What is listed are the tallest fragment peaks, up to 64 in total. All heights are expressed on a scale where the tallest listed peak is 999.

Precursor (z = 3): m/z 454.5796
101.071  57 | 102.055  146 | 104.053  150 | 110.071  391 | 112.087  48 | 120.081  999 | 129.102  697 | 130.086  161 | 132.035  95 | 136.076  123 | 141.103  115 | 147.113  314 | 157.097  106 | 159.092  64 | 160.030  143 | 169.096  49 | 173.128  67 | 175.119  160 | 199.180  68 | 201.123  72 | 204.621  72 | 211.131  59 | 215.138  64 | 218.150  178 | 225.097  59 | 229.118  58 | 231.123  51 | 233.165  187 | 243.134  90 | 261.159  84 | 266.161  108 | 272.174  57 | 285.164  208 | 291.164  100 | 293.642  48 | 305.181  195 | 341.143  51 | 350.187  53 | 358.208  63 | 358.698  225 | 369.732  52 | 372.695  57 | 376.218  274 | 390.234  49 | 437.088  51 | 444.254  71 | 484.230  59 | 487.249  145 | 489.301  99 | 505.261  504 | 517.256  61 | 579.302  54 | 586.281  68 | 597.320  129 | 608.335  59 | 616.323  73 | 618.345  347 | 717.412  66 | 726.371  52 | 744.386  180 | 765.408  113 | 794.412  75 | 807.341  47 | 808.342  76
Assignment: KHSMLFIEASAK
Conf.: firm
Mods: none; Precursor error: -0.2 ppm; Organism: Homo sapiens; Order taken from the database: K1-H2, S3-M4
Assigned peaks:
101.071  57 <n/a> | 102.055  146 <imm E> | 104.053  150 <imm M> | 110.071  391 <imm H> | 112.087  48 <n/a> | 120.081  999 <imm F> | 129.102  697 <y(1)-18> | 130.086  161 <y(1)-17> | 132.035  95 <n/a> | 136.076  123 <n/a> | 141.103  115 <n/a> | 147.113  314 <y(1)> | 157.097  106 <n/a> | 159.092  64 <n/a> | 160.030  143 <n/a> | 169.096  49 <n/a> | 173.128  67 <n/a> | 175.119  160 <n/a> | 199.180  68 <n/a> | 201.123  72 <y(2)-17> | 204.621  72 <n/a> | 211.131  59 <n/a> | 215.138  64 <internal IE-28> | 218.150  178 <y(2)> | 225.097  59 <internal HS> | 229.118  58 <n/a> | 231.123  51 <n/a> | 233.165  187 <internal LF-28> | 243.134  90 <internal IE> | 261.159  84 <internal LF> | 266.161  108 <b(2)> | 272.174  57 <n/a> | 285.164  208 <n/a> | 291.164  100 <n/a> | 293.642  48 <n/a> | 305.181  195 <y(3)> | 341.143  51 <n/a> | 350.187  53 <n/a> | 358.208  63 <y(4)-18> | 358.698  225 <n/a> | 369.732  52 <n/a> | 372.695  57 <b(6)^2+> | 376.218  274 <y(4)> | 390.234  49 <n/a> | 437.088  51 <n/a> | 444.254  71 <n/a> | 484.230  59 <b(4)> | 487.249  145 <y(5)-18> | 489.301  99 <n/a> | 505.261  504 <y(5)> | 517.256  61 <n/a> | 579.302  54 <b(5)-18> | 586.281  68 <n/a> | 597.320  129 <b(5)> | 608.335  59 <n/a> | 616.323  73 <n/a> | 618.345  347 <y(6)> | 717.412  66 <n/a> | 726.371  52 <b(6)-18> | 744.386  180 <b(6)> | 765.408  113 <y(7)> | 794.412  75 <n/a> | 807.341  47 <n/a> | 808.342  76 <n/a>

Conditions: Sample from Homo sapiens. Sample details: strain: HEK293; material: cell lysate; extract: GFP-Trap affinity pull-down. The protease used was trypsin. Tandem mass spectra were obtained on Q Exactive HF-X by means of HCD fragmentation.